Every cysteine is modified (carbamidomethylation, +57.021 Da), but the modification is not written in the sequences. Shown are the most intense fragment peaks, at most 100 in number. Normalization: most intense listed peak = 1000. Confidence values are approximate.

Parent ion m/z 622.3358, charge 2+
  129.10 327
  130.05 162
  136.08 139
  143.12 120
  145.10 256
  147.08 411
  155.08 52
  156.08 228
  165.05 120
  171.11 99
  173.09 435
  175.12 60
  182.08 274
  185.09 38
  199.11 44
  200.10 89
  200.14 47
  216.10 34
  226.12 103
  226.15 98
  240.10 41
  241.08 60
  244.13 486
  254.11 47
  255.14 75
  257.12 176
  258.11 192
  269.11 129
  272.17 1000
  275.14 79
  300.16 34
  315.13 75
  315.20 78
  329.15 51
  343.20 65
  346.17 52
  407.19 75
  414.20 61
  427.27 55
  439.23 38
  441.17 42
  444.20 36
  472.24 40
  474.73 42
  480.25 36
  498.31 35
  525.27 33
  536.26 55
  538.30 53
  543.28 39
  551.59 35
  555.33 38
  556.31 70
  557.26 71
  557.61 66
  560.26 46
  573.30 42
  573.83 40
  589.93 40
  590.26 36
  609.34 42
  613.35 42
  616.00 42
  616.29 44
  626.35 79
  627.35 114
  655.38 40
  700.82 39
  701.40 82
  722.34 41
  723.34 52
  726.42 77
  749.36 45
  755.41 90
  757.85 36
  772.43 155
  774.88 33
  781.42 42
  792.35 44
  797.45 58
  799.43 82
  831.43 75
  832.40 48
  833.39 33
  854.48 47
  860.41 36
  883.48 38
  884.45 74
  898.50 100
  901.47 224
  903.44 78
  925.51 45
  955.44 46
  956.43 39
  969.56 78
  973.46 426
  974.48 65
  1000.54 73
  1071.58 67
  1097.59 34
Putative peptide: TAAVEAKQVAQQ
Conf.: 99%
Next best: none
Explained intensity: 39%
Cleavages seen: 10 of 11
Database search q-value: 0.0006
Organism: Homo sapiens
Measured neutral mass: 1242.657 Da
Marked peaks:
147.08 y1+
275.14 y2+
346.17 y3+
573.30 y5+
701.40 y6+
772.43 y7+
901.47 y8+
1000.54 y9+
1071.58 y10+
173.09 b2+
244.13 b3+
343.20 b4+
472.24 b5+
543.28 b6+
799.43 b8+
898.50 b9+
1097.59 b11+
130.05 y1-NH3+
257.12 y2-H2O+
258.11 y2-NH3+
329.15 y3-NH3+
755.41 y7-NH3+
884.45 y8-NH3+
155.08 b2-H2O+
226.12 b3-H2O+
525.27 b6-H2O+
781.42 b8-H2O+
145.10 a2+
315.20 a4+
300.16 AVE internal

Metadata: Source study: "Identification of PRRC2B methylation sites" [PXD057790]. Source species: Homo sapiens. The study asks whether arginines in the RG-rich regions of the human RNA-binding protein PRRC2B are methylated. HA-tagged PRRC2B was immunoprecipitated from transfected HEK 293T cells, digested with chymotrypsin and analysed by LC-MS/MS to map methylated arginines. The proteins had been digested by chymotrypsin. The fragmentation method was HCD, and the measurements were made on Q Exactive.